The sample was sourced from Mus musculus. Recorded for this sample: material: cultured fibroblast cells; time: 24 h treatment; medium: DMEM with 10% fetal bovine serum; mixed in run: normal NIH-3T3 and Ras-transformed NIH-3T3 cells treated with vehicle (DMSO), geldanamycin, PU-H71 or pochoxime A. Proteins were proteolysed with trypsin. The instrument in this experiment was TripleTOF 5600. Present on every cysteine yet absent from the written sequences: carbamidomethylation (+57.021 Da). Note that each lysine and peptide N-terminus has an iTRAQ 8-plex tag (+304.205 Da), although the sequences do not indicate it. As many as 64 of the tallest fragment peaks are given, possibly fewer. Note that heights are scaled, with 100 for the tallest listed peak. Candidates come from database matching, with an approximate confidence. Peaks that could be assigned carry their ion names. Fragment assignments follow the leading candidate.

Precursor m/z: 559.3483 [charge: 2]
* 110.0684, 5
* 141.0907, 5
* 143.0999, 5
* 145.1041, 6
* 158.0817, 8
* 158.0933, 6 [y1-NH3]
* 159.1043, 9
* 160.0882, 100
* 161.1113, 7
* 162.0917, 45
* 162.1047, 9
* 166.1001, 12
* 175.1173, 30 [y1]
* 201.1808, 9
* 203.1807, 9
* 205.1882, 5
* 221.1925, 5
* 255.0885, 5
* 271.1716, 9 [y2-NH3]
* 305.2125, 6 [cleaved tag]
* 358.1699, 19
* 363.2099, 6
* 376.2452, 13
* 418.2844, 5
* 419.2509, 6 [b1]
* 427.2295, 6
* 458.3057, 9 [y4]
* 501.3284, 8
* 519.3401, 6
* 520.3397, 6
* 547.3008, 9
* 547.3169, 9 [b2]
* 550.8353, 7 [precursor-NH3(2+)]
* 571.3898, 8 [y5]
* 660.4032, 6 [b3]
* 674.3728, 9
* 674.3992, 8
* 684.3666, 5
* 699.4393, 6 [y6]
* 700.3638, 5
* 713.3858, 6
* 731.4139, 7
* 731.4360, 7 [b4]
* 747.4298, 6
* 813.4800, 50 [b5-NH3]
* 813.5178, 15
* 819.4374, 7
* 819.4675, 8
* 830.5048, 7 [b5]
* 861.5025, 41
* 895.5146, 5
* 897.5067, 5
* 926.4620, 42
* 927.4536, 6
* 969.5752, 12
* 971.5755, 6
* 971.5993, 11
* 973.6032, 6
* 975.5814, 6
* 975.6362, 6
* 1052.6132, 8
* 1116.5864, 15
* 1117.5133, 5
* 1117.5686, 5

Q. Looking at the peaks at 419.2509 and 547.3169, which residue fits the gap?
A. The gap comes to 128.0660. The residue that fits is glutamine (Q), residue mass 128.0586.

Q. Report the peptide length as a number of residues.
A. 7 amino acid residues.

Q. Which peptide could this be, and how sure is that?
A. NQLAVLR, confident

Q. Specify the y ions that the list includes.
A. y1, y4, y5 and y6.